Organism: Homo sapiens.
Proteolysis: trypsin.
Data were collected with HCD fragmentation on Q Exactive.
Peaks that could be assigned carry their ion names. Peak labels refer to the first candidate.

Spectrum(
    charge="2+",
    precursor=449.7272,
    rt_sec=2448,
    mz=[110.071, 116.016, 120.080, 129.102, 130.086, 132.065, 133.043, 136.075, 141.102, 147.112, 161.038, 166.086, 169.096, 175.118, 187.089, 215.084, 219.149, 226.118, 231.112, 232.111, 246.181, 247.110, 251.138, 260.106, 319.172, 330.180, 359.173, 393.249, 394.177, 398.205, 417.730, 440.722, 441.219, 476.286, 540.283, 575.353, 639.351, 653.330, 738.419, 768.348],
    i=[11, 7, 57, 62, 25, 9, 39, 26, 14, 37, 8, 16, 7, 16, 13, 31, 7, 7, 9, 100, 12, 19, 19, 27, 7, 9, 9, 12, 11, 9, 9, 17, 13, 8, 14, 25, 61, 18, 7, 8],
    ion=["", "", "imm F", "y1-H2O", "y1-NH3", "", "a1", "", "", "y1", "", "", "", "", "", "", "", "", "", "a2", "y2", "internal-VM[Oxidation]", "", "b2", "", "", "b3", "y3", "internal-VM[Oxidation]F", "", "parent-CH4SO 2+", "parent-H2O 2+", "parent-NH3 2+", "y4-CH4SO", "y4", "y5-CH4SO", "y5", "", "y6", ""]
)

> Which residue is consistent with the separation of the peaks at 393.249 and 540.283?
The gap amounts to 147.034; the matching residue is methionine (M) with oxidation at residue mass 147.035.

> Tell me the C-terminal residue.
Lysine, i.e. K.

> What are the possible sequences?
C[Carbamidomethyl]VVM[Oxidation]FVK
Conf.: firm, 99%

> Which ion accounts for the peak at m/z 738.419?
That's y6 at m/z 738.419, in other words the last 6 residues (VVMFVK), charge 1+.

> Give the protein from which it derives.
Protein polybromo-1 (PBRM1, Q86U86), residues 1035 to 1041.

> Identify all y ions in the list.
y1, y2, y3, y4, y5 and y6.

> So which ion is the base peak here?
You are looking at a2 at m/z 232.111, which corresponds to the first 2 residues (CV), charge 1+, minus CO.